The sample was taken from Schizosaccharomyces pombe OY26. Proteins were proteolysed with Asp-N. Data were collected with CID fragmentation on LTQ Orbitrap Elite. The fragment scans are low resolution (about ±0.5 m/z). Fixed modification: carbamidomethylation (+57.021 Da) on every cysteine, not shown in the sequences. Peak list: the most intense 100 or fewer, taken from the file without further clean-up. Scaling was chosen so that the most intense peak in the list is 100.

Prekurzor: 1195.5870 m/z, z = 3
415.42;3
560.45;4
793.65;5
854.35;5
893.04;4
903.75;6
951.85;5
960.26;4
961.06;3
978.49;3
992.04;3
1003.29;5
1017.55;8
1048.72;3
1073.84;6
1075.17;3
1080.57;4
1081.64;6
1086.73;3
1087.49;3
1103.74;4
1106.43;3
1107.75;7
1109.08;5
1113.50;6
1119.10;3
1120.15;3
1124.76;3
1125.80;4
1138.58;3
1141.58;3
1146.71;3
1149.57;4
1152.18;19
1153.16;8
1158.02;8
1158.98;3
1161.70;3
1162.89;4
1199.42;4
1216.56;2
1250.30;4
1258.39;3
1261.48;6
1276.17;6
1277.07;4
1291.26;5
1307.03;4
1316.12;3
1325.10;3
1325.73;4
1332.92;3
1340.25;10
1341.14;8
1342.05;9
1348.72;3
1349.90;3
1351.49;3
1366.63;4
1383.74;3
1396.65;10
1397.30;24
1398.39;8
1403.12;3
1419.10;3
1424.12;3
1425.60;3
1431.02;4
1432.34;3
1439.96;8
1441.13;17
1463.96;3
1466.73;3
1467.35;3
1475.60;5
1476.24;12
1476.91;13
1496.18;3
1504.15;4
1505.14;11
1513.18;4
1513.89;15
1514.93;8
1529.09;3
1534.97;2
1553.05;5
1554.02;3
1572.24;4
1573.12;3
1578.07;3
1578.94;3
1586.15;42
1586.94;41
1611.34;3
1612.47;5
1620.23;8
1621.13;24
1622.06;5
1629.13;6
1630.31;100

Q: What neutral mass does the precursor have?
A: First m/z − 1.00728, then × 3: 3583.739 Da.

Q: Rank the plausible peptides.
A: DSKNDPPMGCASFTAQVIILNHPGQISAGYSPVL
Conf.: 99%

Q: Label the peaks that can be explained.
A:
1152.18	b33(3+)
1325.73	y13
1340.25	b25(2+)
1342.05	y26-H2O(2+) or y26-NH3(2+)
1396.65	b26(2+)
1586.15	b30(2+)
1620.23	b31-H2O(2+)

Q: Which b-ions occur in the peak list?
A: b25, b26, b30 and b33.

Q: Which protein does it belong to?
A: Elongation factor 1-alpha-A (tef101, P0CT53), residues 326 to 359; the same sequence is also encoded elsewhere (other genes: 1).